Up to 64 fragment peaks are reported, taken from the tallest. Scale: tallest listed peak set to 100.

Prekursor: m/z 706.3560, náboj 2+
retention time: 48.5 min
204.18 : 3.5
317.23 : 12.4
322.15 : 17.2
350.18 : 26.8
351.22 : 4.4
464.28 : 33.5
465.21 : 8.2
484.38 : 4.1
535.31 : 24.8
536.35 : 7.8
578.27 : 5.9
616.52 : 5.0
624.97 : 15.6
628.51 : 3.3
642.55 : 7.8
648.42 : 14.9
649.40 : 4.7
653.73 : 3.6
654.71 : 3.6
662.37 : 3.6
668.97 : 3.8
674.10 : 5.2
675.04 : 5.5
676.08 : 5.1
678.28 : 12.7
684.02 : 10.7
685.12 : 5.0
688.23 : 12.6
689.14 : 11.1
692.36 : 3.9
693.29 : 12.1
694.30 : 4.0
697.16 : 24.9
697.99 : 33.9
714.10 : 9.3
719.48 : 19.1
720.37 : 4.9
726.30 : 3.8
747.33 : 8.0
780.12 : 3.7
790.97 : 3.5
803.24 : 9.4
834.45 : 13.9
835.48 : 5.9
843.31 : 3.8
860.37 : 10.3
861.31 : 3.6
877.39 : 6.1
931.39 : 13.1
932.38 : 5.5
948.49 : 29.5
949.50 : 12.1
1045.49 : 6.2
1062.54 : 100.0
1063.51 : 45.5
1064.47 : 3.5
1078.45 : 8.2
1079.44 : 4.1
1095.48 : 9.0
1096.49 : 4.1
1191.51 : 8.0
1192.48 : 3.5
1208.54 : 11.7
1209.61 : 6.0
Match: YWNNDALAFLGK
Reliability: 99%
Chemical formula: C67H94N16O18
Calculated mass: 1410.6932 Da
Error: +3.0 ppm
Neutral mass: 1410.697 Da
Termini: one end was not made by the enzyme
What each peak is:
204.18 : 3.5 "y2"
317.23 : 12.4 "y3"
322.15 : 17.2 "a2"
350.18 : 26.8 "b2"
351.22 : 4.4 "b2 isotope"
464.28 : 33.5 "y4"
465.21 : 8.2 "y4 isotope"
484.38 : 4.1 "none"
535.31 : 24.8 "y5"
536.35 : 7.8 "y5 isotope"
578.27 : 5.9 "b4"
616.52 : 5.0 "none"
624.97 : 15.6 "y11^2"
628.51 : 3.3 "none"
642.55 : 7.8 "none"
648.42 : 14.9 "y6"
649.40 : 4.7 "y6 isotope"
653.73 : 3.6 "none"
654.71 : 3.6 "none"
662.37 : 3.6 "none"
668.97 : 3.8 "none"
674.10 : 5.2 "none"
675.04 : 5.5 "none"
676.08 : 5.1 "none"
678.28 : 12.7 "none"
684.02 : 10.7 "none"
685.12 : 5.0 "none"
688.23 : 12.6 "none"
689.14 : 11.1 "none"
692.36 : 3.9 "none"
693.29 : 12.1 "b5"
694.30 : 4.0 "b5 isotope"
697.16 : 24.9 "precursor-H2O^2"
697.99 : 33.9 "none"
714.10 : 9.3 "none"
719.48 : 19.1 "y7"
720.37 : 4.9 "y7 isotope"
726.30 : 3.8 "none"
747.33 : 8.0 "b6-NH3"
780.12 : 3.7 "none"
790.97 : 3.5 "none"
803.24 : 9.4 "none"
834.45 : 13.9 "y8"
835.48 : 5.9 "y8 isotope"
843.31 : 3.8 "none"
860.37 : 10.3 "b7-NH3"
861.31 : 3.6 "b7-NH3 isotope"
877.39 : 6.1 "b7"
931.39 : 13.1 "b8-NH3"
932.38 : 5.5 "b8-NH3 isotope"
948.49 : 29.5 "y9"
949.50 : 12.1 "y9 isotope"
1045.49 : 6.2 "y10-NH3"
1062.54 : 100.0 "y10"
1063.51 : 45.5 "y10 isotope"
1064.47 : 3.5 "none"
1078.45 : 8.2 "b9-NH3"
1079.44 : 4.1 "b9-NH3 isotope"
1095.48 : 9.0 "b9"
1096.49 : 4.1 "b9 isotope"
1191.51 : 8.0 "b10-NH3"
1192.48 : 3.5 "b10-NH3 isotope"
1208.54 : 11.7 "b10"
1209.61 : 6.0 "b10 isotope"

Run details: Sample conditions: run type: standard; material: synthetic tryptic peptide pool. The fragmentation method was CID, and the measurements were made on Orbitrap Fusion ETD. Fragments were measured at unit resolution, so match them within 0.5 m/z. The sample consists of synthetic peptides.